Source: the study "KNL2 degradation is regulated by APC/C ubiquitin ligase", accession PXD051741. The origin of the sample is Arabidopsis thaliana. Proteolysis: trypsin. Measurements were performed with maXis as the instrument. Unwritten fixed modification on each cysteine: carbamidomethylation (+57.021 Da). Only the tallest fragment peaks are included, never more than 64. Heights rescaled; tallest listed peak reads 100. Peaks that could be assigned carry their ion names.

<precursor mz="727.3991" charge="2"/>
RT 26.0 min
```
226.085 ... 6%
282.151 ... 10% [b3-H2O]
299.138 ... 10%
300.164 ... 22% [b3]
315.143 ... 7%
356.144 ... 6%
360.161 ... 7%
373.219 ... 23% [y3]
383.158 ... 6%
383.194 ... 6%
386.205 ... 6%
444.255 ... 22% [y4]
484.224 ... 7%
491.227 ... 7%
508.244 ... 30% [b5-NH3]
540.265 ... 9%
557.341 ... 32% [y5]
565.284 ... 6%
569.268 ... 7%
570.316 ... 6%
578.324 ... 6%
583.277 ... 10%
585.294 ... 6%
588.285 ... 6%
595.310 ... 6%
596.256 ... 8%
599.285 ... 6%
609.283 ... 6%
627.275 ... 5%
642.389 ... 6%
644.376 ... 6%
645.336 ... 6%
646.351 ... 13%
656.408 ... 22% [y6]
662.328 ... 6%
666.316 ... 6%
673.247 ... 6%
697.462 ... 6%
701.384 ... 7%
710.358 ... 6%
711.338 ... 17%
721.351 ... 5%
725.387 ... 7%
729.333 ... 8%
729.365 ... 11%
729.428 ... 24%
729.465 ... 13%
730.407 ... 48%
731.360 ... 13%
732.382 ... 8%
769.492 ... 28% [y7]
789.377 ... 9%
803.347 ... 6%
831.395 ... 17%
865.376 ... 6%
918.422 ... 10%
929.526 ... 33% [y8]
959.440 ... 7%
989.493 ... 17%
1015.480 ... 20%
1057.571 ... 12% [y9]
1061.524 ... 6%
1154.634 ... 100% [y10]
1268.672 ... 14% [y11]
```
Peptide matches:
- GKNPQCLVLAPTR	99%
Calculated monoisotopic mass: 1452.7871 Da | Precursor mass error: -2.4 ppm | Explained intensity: 42% | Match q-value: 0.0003 | Measured neutral mass: 1452.784 Da | Residues whose order the peaks leave open: G1-K2, P11-R13